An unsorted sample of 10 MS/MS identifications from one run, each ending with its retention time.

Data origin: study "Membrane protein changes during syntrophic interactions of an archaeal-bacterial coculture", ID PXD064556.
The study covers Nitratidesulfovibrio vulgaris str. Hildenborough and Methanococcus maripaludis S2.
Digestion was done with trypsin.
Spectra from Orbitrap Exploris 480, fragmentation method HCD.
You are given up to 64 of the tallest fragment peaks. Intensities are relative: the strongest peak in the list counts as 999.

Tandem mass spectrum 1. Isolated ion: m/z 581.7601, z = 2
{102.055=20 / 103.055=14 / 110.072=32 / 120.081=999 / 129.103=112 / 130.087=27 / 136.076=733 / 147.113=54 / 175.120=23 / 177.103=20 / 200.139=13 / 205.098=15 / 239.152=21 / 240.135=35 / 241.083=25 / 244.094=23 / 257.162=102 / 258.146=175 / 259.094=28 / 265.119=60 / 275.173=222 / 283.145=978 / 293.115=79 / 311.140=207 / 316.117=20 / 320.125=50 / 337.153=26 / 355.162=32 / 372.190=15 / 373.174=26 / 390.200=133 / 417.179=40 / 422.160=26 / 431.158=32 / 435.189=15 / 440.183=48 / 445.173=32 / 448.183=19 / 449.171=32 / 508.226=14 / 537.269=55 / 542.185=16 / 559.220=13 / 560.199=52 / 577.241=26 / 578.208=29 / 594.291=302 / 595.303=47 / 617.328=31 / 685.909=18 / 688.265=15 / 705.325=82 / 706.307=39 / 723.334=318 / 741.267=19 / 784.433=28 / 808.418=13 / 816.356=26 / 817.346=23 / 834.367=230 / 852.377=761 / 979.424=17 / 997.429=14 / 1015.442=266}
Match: FYEEGFDQK, probability 99%
Ions assigned: 120.081: imm. F; 283.145: a2; 852.377: y7; 136.076: imm. Y; 723.334: y6; 594.291: y5; 1015.442: y8; 834.367: y7-H2O; 275.173: y2; 311.140: b2; 258.146: y2-NH3; 390.200: y3; 129.103: y1-H2O; 257.162: y2-H2O; 705.325: y6-H2O; 293.115: int. YE; 265.119: int. YE-CO; 537.269: y4; 147.113: y1; 320.125: int. GFD; 440.183: b3; 706.307: y6-NH3; 449.171: int. EGFD; 259.094: int. EE; 130.087: y1-NH3; 373.174: y3-NH3; 422.160: int. YEE; 241.083: int. EE-H2O; 244.094: int. DQ; 177.103: int. GF-CO; 316.117: int. EEG; 102.055: imm. E; 448.183: int. GFDQ; 205.098: int. GF; 372.190: y3-H2O; 997.429: y8-H2O; 508.226: y8^2+
Elution time: 20.2 minutes

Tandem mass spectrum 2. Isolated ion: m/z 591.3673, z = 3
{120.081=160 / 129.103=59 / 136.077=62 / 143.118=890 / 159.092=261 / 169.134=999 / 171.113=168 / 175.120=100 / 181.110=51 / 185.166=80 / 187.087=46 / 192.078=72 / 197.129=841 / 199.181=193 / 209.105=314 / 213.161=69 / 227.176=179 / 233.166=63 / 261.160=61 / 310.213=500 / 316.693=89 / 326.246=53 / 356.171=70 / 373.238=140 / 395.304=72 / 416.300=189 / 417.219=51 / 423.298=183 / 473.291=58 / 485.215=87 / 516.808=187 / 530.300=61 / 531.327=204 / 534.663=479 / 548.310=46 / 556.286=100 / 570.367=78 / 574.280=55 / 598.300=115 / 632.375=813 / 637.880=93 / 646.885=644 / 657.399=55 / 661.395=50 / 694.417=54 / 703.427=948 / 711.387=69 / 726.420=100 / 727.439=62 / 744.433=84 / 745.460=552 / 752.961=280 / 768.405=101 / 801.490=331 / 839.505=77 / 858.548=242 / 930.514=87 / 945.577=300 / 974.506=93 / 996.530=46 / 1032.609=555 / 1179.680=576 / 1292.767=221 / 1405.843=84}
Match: GIPVILFSSLITDKLR, probability 99%
Ions assigned: 169.134: int. PV-CO; 703.427: y12^2+; 143.118: a2; 197.129: int. PV; 632.375: y5; 646.885: y11^2+; 1179.680: y10; 1032.609: y9; 745.460: y6; 310.213: int. IPV; 534.663: y14^3+; 801.490: y14^2+; 945.577: y8; 752.961: y13^2+; 858.548: y7; 1292.767: y11; 531.327: y4; 199.181: int. IL-CO; 416.300: y3; 516.808: y9^2+; 423.298: int. IPVI; 227.176: int. IL; 171.113: b2; 120.081: imm. F; 373.238: y6^2+; 175.120: y1; 637.880: y11-H2O^2+; 316.693: y5^2+; 1405.843: y12; 185.166: int. VI-CO; 570.367: int. PVILF; 213.161: int. VI; 233.166: int. LF-CO; 261.160: int. LF; 473.291: y8^2+; 657.399: int. PVILFS; 694.417: y12-H2O^2+; 326.246: int. VIL
Elution time: 47.9 minutes

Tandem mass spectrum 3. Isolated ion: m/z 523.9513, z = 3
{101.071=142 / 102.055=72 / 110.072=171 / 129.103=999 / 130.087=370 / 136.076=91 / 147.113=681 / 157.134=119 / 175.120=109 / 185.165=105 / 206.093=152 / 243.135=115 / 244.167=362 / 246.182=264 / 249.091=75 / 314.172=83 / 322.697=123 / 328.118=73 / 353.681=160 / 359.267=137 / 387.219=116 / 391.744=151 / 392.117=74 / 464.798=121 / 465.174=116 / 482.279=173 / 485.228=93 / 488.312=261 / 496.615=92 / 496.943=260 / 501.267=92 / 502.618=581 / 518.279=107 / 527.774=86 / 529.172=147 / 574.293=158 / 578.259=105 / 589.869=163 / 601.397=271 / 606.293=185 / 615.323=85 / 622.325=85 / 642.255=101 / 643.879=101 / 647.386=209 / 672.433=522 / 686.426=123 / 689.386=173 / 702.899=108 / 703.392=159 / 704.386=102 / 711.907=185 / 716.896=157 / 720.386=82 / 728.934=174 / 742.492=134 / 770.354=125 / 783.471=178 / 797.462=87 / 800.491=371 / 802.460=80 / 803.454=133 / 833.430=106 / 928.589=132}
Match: M(+15.99)EDHLKQALEIVK, probability 99%
Ions assigned: 129.103: y1-H2O; 147.113: y1; 502.618: p-CH4SO^3+; 672.433: y6; 800.491: y7; 130.087: y1-NH3; 601.397: y5; 246.182: y2; 488.312: y4; 647.386: y11^2+; 606.293: b10^2+; 711.907: y12^2+; 783.471: y7-NH3; 110.072: imm. H; 589.869: y10^2+; 703.392: y12-NH3^2+; 391.744: y7-H2O^2+; 529.172: b4; 101.071: imm. Q; 359.267: y3; 928.589: y8; 770.354: b6; 464.798: y8^2+; 465.174: b4-CH4SO; 243.135: int. LE; 702.899: y12-H2O^2+; 518.279: p-NH3^3+; 578.259: b5-CH4SO; 642.255: b5; 485.228: b8^2+; 314.172: int. ALE; 249.091: a2; 392.117: b3; 328.118: b3-CH4SO; 102.055: imm. E
Elution time: 22.7 minutes

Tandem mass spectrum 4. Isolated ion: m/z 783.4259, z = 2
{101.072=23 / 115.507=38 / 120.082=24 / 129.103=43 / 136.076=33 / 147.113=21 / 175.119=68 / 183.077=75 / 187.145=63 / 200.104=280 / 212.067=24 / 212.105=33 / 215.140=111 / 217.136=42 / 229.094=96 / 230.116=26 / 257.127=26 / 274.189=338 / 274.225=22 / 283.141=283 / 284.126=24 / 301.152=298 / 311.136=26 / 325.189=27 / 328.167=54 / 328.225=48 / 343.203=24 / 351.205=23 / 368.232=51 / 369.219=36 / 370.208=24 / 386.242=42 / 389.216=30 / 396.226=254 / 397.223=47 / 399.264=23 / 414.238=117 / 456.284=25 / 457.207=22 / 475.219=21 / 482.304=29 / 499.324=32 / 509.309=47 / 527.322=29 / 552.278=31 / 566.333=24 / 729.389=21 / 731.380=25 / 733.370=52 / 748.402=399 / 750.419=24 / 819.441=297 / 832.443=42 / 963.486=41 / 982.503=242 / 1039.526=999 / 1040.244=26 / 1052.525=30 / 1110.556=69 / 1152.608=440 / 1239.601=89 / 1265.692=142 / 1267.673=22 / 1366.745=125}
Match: AQTLLGYAPVYDVR, probability 99%
Ions assigned: 1039.526: y9; 1152.608: y10; 748.402: y6; 274.189: y2; 301.152: b3; 819.441: y7; 283.141: b3-H2O; 200.104: b2; 396.226: b4-H2O; 982.503: y8; 1265.692: y11; 1366.745: y12; 414.238: b4; 215.140: int. TL; 183.077: b2-NH3; 175.119: y1; 187.145: int. TL-CO; 328.225: int. TLL; 509.309: b5-H2O; 386.242: a4; 212.105: int. QT-H2O; 136.076: imm. Y; 499.324: a5; 552.278: y4; 389.216: y3; 527.322: b5; 230.116: int. QT; 731.380: y6-NH3; 456.284: int. QTLL; 284.126: b3-NH3; 566.333: b6-H2O; 101.072: imm. Q; 475.219: int. PVYD; 729.389: b7-H2O
Apparently also in the isolation window: NNVEFMVADEASLK, 2+, precursor 783.89. Ions: 147.113: y1; 229.094: b2; 457.207: b4; 733.370: y7; 832.443: y8; 963.486: y9; 1110.556: y10; 1239.601: y11
Elution time: 33.3 minutes

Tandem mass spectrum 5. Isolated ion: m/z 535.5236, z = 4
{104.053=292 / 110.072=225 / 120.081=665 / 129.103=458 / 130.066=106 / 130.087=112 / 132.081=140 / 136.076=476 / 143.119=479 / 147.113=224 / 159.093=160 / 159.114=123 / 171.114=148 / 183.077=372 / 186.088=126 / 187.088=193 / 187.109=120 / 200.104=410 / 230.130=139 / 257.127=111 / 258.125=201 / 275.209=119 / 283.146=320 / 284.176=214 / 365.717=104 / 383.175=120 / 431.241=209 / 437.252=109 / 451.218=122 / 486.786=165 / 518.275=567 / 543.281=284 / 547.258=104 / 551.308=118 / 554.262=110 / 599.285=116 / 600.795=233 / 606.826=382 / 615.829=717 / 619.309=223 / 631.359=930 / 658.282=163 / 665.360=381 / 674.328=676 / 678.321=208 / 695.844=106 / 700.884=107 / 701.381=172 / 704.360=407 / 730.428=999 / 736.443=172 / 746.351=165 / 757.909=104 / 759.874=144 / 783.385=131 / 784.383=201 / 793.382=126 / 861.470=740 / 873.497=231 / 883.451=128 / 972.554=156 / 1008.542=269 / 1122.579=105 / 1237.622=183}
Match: YFGWANAVEEVHANLYKK, probability 99%
Ions assigned: 615.829: y10^2+; 120.081: imm. F; 136.076: imm. Y; 129.103: y1-H2O; 606.826: y10-H2O^2+; 665.360: y11^2+; 283.146: a2; 873.497: y7; 110.072: imm. H; 147.113: y1; 701.381: y12^2+ iso1; 736.443: y6; 486.786: y8^2+; 159.093: imm. W; 972.554: y8; 275.209: y2; 551.308: y9^2+; 130.087: y1-NH3; 257.127: int. ANA; 437.252: y7^2+; 700.884: y12^2+; 757.909: y13^2+
Elution time: 35.5 minutes

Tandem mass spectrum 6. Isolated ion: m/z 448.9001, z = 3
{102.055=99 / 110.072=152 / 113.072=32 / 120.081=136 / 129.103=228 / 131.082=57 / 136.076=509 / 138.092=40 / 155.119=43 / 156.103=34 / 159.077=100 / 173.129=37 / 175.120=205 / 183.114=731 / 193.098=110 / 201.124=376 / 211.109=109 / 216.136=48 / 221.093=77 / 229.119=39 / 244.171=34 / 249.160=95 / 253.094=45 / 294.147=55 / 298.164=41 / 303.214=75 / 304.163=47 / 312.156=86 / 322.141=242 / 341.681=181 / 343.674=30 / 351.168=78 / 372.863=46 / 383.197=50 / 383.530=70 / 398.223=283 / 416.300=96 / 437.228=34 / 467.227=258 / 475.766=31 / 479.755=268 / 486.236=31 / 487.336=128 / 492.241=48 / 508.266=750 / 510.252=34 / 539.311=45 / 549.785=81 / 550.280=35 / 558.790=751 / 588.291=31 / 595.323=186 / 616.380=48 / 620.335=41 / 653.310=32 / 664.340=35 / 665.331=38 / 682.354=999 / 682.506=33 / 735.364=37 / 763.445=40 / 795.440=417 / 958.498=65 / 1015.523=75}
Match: EVTGYISKYER, probability 99%
Ions assigned: 682.354: y5; 558.790: y9^2+; 508.266: y8^2+; 136.076: imm. Y; 795.440: y6; 201.124: a2; 398.223: y6^2+; 479.755: y7^2+; 467.227: y3; 322.141: int. TGY; 175.120: y1; 595.323: y4; 341.681: y5^2+; 193.098: int. GY-CO; 211.109: b2-H2O; 159.077: int. TG; 102.055: a1; 312.156: b3-H2O; 549.785: y9-H2O^2+; 221.093: int. GY; 1015.523: y8; 958.498: y7; 131.082: int. TG-CO; 216.136: int. SK; 304.163: y2; 372.863: y9^3+; 298.164: y4^2+; 229.119: b2; 665.331: y5-NH3; 664.340: y5-H2O; 550.280: y9-NH3^2+
Apparently also in the isolation window: HDKFWKGEFEALKR, 4+, precursor 448.49. Ions: 253.094: b2; 303.214: y2; 416.300: y3; 487.336: y4; 616.380: y5; 763.445: y6
Elution time: 18.9 minutes

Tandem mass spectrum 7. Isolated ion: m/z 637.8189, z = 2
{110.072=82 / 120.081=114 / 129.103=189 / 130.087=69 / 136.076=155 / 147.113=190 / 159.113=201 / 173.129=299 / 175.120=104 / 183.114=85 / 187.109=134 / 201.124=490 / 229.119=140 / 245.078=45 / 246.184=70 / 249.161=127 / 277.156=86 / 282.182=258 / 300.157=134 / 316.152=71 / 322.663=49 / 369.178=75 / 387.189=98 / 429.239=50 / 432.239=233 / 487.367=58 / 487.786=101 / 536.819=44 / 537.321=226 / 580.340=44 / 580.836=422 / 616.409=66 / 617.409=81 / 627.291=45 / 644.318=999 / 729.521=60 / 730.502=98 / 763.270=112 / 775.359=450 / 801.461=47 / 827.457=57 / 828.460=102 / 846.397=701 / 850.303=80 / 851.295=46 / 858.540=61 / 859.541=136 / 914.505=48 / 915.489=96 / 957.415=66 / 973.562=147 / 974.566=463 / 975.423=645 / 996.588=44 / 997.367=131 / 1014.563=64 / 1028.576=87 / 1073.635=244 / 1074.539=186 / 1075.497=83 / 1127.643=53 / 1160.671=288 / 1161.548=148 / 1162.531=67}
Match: LSVEAMPDWAR, probability 99%
Ions assigned: 644.318: y5; 846.397: y7; 201.124: b2; 775.359: y6; 173.129: a2; 282.182: b3-H2O; 432.239: y3; 159.113: int. SV-CO; 1161.548: y10; 229.119: int. VE; 300.157: int. VEA; 187.109: int. SV; 175.120: y1; 387.189: int. SVEA; 183.114: b2-H2O; 316.152: int. SVE; 429.239: b4; 322.663: y5^2+; 627.291: y5-NH3
Elution time: 31.2 minutes

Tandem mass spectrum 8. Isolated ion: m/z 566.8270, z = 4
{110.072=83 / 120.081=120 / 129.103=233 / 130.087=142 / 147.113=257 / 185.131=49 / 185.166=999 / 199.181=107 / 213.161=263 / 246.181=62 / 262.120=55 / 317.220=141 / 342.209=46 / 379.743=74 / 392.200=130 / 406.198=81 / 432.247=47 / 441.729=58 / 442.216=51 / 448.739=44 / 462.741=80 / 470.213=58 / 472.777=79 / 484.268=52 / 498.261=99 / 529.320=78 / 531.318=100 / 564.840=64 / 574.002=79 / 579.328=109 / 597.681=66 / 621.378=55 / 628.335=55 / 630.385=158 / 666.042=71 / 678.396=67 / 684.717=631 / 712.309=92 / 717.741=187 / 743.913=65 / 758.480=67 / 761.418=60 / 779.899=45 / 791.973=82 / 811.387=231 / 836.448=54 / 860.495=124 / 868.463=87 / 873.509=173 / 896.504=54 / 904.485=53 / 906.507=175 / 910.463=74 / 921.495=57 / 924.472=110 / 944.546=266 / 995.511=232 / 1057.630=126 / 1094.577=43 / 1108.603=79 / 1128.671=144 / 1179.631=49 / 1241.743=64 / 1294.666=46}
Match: IVGGFAHNQVLALADKVVDAVK, probability 99%
Ions assigned: 185.166: a2; 684.717: y20^3+; 944.546: y9; 213.161: b2; 147.113: y1; 129.103: y1-H2O; 717.741: y21^3+; 873.509: y8; 630.385: y6; 1128.671: y11; 130.087: y1-NH3; 317.220: y3; 1057.630: y10; 860.495: y16^2+; 120.081: imm. F; 924.472: b9; 531.318: y5; 110.072: imm. H; 791.973: y15^2+; 462.741: b9^2+; 574.002: y16^3+; 472.777: y9^2+; 529.320: y10^2+; 379.743: y7^2+; 758.480: y7; 597.681: y17^3+; 564.840: y11^2+; 1241.743: y12; 246.181: y2; 470.213: int. FAHN; 262.120: int. GGF; 621.378: y12^2+; 185.131: int. LA; 432.247: y4
Elution time: 40.7 minutes

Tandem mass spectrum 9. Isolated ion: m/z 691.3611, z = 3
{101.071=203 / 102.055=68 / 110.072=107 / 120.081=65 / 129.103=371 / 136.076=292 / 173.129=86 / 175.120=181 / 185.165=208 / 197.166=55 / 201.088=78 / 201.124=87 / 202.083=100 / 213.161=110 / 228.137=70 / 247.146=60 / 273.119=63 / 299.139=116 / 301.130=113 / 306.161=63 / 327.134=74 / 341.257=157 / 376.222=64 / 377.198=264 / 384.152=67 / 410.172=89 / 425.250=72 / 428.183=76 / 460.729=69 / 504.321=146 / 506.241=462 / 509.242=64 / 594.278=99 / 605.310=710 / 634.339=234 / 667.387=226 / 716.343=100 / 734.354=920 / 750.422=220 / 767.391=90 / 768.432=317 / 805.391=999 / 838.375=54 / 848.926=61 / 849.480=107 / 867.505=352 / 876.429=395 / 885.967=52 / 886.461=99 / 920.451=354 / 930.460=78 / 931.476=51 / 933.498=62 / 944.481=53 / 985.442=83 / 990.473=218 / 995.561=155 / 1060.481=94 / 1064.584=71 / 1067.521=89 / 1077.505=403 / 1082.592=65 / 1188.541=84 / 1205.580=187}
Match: KVIYYTVQSNAAEVEAMR, probability 99%
Ions assigned: 805.391: y7; 734.354: y6; 605.310: y5; 506.241: y4; 1077.505: y10; 876.429: y8; 867.505: b7; 768.432: b6; 136.076: imm. Y; 377.198: y3; 634.339: b11^2+; 667.387: b5; 750.422: b6-H2O; 990.473: y9; 185.165: int. VI-CO; 101.071: imm. Q; 175.120: y1; 341.257: b3; 995.561: b8; 504.321: b4; 299.139: int. YY-CO; 213.161: int. VI; 716.343: y6-H2O; 202.083: int. SN; 594.278: y11-H2O^2+; 1060.481: y10-NH3; 410.172: int. YYT-H2O; 201.124: int. TV; 173.129: int. TV-CO; 1188.541: y11-NH3; 201.088: int. AE; 428.183: int. YYT; 327.134: int. YY; 425.250: b7-H2O^2+; 1064.584: b9-H2O; 228.137: int. VQ; 102.055: imm. E; 1082.592: b9; 376.222: int. VIY; 306.161: y2; 273.119: int. SNA
Elution time: 26.5 minutes

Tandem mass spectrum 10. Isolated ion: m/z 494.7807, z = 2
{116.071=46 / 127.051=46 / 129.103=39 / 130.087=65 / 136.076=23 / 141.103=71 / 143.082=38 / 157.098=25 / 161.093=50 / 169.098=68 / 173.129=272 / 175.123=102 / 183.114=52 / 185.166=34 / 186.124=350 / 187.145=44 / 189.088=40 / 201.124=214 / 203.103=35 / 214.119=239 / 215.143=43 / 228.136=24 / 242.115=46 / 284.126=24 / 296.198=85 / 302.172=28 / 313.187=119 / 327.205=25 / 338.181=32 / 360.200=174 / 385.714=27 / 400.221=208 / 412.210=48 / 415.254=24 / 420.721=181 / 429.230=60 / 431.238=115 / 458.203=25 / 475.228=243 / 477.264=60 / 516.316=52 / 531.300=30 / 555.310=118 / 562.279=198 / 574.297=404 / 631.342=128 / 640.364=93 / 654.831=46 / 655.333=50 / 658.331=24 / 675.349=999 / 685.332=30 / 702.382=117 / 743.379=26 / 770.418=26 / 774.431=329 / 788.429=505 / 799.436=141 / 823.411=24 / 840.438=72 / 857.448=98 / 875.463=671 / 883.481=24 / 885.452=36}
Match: ISLTVDNAR, probability 99%
Ions assigned: 675.349: y6; 875.463: y8; 788.429: y7; 574.297: y5; 173.129: a2; 475.228: y4; 201.124: b2; 360.200: y3; 857.448: y8-H2O; 296.198: b3-H2O; 429.230: y8-H2O^2+; 183.114: b2-H2O; 302.172: int. SLT; 385.714: y7-H2O^2+; 770.418: y7-H2O; 458.203: y4-NH3; 415.254: b4
Elution time: 18.5 minutes